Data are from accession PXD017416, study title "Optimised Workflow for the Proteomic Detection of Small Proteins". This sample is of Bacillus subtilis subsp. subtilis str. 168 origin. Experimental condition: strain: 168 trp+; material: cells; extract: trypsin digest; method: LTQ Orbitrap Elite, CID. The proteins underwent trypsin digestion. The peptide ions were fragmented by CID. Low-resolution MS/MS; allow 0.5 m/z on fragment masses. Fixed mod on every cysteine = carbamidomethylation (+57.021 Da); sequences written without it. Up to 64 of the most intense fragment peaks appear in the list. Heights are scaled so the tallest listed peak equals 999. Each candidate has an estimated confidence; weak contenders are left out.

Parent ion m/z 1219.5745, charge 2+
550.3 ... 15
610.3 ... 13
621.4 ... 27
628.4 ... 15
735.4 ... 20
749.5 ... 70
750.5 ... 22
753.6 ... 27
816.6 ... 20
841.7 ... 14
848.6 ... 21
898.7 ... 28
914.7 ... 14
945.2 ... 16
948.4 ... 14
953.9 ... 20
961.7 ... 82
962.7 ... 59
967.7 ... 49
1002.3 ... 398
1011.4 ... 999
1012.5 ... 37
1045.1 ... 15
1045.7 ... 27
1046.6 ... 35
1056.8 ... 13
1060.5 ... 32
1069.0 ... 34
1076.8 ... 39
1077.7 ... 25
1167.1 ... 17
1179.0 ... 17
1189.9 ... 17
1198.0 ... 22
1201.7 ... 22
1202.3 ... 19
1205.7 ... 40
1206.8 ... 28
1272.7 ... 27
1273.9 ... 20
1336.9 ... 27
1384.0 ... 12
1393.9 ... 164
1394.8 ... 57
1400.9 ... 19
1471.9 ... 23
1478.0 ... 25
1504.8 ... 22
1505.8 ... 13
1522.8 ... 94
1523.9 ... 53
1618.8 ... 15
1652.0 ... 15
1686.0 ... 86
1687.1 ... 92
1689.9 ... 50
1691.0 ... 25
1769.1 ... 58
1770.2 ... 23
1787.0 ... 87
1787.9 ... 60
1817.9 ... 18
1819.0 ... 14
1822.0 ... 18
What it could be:
1. (+26.02)-IYDPHTYEGMEDLVQAFVER [highly likely]
Error: +3.5 ppm; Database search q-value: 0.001; Source protein: Phosphate acetyltransferase (pta, P39646); Position in protein: 69-88; Species: Bacillus subtilis; Observed mass: 2437.134 Da; Order not shown by the fragments: I1-D3, P4-H5, A16-R20
Peak labels: y(17)++ at 1011.4 | y(17)-H2O++ at 1002.3 | y(12) at 1393.9 | y(13) at 1522.8 | y(14) M+1 at 1687.1 | y(15) at 1787.0 | y(14) at 1686.0 | y(8) at 961.7 | y(6) at 749.5 | y(15) M+1 at 1787.9 | y(12) M+1 at 1394.8 | y(13) M+1 at 1523.9 | b(14) at 1689.9 | y(10) at 1205.7 | y(9) at 1076.8 | y(10) M+1 at 1206.8 | b(7)-H2O at 898.7 | y(5) at 621.4 | b(8) at 1045.7 | y(11) at 1336.9 | b(6) at 753.6 | b(14) M+1 at 1691.0 | y(9) M+1 at 1077.7 | y(13)-H2O at 1504.8 | y(6) M+1 at 750.5 | y(7) at 848.6 | b(6)-H2O at 735.4 | b(15) at 1817.9 | b(15) M+1 at 1819.0